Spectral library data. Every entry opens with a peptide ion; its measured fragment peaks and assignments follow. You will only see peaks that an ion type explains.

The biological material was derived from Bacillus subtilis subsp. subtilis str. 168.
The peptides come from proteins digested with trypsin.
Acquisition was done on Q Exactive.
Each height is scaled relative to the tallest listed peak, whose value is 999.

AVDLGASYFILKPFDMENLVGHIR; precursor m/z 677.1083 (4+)
1) 120.081|55 "immonium F"
2) 136.076|301 "immonium Y"
3) 143.118|999 "a2"
4) 171.113|433 "b2"
5) 175.119|122 "y1"
6) 201.124|402 "int(DL-CO)"
7) 216.098|52 "int(GAS)"
8) 229.118|139 "int(DL)"
9) 242.187|116 "int(LK)"
10) 261.161|85 "int(FI)"
11) 286.139|689 "b3"
12) 311.137|55 "int(YF)"
13) 357.175|53 "int(ENL)"
14) 360.153|62 "int(PFD)"
15) 398.171|83 "int(SYF)"
16) 482.284|245 "y4"
17) 581.353|258 "y5"
18) 694.437|62 "y6"
19) 778.410|61 "y13^2+"
20) 808.476|108 "y7"
21) 1068.558|54 "y9"
22) 1427.709|586 "y12"
23) 1781.970|54 "y15"
24) 1929.052|77 "y16"
25) 2179.135|57 "y18"
Posterior probability: 99%

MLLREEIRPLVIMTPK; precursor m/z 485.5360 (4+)
1) 104.053|797 "immonium M"
2) 129.102|320 "y1-H2O"
3) 130.086|70 "y1-NH3"
4) 147.113|266 "y1"
5) 217.137|643 "a2"
6) 226.155|269 "y2-H2O"
7) 244.166|999 "y2"
8) 245.133|81 "b2"
9) 345.212|112 "y3"
10) 458.242|62 "y4-H2O"
11) 476.255|68 "y4"
12) 528.279|41 "int(LREE)"
13) 589.339|87 "y5"
14) 1167.722|56 "y10"
15) 1223.723|126 "a10"
16) 1251.725|136 "b10"
17) 1322.802|166 "a11"
18) 1350.794|288 "b11"
19) 1435.875|107 "a12"
20) 1463.876|229 "b12"
21) 1676.981|78 "y14-H2O"
22) 1695.003|278 "y14"
23) 1808.087|254 "y15"
Posterior probability: 99%

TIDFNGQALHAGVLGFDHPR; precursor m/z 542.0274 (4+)
1) 101.071|86 "immonium Q"
2) 110.072|101 "immonium H"
3) 120.081|296 "immonium F"
4) 172.072|27 "int(NG)"
5) 175.120|46 "y1"
6) 186.088|21 "int(GQ)"
7) 187.144|999 "a2"
8) 197.129|21 "b2-H2O"
9) 209.103|21 "int(HA)"
10) 215.139|114 "b2"
11) 235.108|406 "int(DF-CO)"
12) 257.125|24 "int(GQA)"
13) 263.103|77 "int(DF)"
14) 272.172|79 "y2"
15) 300.129|20 "int(NGQ)"
16) 322.187|69 "int(ALH)"
17) 330.167|36 "b3"
18) 409.231|187 "y3"
19) 524.259|31 "y4"
20) 728.349|162 "y6"
21) 841.438|80 "y7"
22) 844.934|24 "y16^2+"
23) 845.443|28 "y16^2+ isotope"
24) 997.518|122 "y9"
25) 1068.562|107 "y10"
26) 1205.619|83 "y11"
27) 1671.833|29 "y16-NH3"
Posterior probability: 99%

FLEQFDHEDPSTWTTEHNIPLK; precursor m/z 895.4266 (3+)
1) 110.071|222 "immonium H"
2) 120.081|719 "immonium F"
3) 129.102|347 "y1-H2O"
4) 130.086|263 "y1-NH3"
5) 147.113|531 "y1"
6) 159.092|817 "immonium W"
7) 183.150|166 "int(IP-CO)"
8) 211.145|176 "int(IP)"
9) 233.165|793 "a2"
10) 258.110|78 "int(EQ)"
11) 260.197|81 "y2"
12) 261.160|417 "b2"
13) 357.250|999 "y3"
14) 365.193|92 "int(HNI)"
15) 470.336|99 "y4"
16) 584.379|60 "y5"
17) 721.436|153 "y6"
18) 951.523|117 "y8"
19) 1052.578|307 "y9"
20) 1107.965|89 "b18^2+"
21) 1143.468|73 "b9-H2O"
22) 1161.471|313 "b9"
23) 1238.658|74 "y10"
24) 1429.603|88 "b12-NH3"
Posterior probability: 99%